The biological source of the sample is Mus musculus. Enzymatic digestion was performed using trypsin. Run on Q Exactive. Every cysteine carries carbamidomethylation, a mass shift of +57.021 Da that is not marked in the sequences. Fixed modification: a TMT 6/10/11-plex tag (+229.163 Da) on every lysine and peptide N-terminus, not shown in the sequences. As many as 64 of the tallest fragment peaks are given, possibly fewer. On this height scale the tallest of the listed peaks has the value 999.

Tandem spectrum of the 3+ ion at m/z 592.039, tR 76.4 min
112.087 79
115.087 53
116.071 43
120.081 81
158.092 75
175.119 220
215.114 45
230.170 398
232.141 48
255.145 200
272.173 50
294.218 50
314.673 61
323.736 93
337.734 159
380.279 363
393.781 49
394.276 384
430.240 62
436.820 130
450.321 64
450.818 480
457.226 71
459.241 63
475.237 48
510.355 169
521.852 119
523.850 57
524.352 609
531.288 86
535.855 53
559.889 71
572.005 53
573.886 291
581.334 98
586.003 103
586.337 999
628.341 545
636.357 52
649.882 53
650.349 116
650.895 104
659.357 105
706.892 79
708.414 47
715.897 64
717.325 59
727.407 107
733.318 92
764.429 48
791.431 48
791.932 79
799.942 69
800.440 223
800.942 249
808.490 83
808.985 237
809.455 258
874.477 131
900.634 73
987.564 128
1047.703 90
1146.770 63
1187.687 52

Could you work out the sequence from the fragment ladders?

At charge 3+, a precursor m/z of 592.039 gives a neutral mass of 1773.095 Da.

y series (read from the C-terminus; start 19.018, water plus a proton):
y1 175.119: +156.101 = R
y2 272.173: +97.054 = P
y4 430.240: +158.067 = a gap (could be A + S, or G + T, in either order)
y5 531.288: +101.048 = T
y6 628.341: +97.053 = P
y7 727.407: +99.066 = V
y8 874.477: +147.070 = F
y9 987.564: +113.087 = L/I
y11 1187.687: +200.123 = a gap (could be L/I + S, or T + V, in either order)
From the final y ion to the whole peptide (MH+): 586.42 = K(+229.16) with the terminal +229.16

b ladder (N-terminus first), start = proton (1.007):
b ion 900.634: +899.627 = a gap (residues unknown)
b ion 1047.703: +147.069 = F
b ion 1146.770: +99.067 = V

Reading, N- to C-terminus: K{200.123}LFVPT{158.067}PR (unresolved stretches are given as masses). Each L may be isoleucine.

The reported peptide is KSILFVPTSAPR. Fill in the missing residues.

200.123 Da is SI, whose residues add up to 200.116.
158.067 Da is SA, whose residues add up to 158.069.
Total: 1773.092 Da calculated, 1773.095 Da from the precursor.

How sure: 0.99
Explained peaks:
immonium R-NH3 112.087
immonium F 120.081
y(1)-NH3 158.092
y(1) 175.119
tag ion 230.170
y(2)-NH3 255.145
y(2) 272.173
b(1)++ 294.218
y(6)++ 314.673
b(2)++ 337.734
b(3)++ 394.276
y(4) 430.240
b(4)++ 450.818
b(5)++ 524.352
y(5) 531.288
b(6)++ 573.886
y(6) 628.341
y(7) 727.407
y(8) 874.477
b(4) 900.634
y(9) 987.564
b(5) 1047.703
b(6) 1146.770
y(11) 1187.687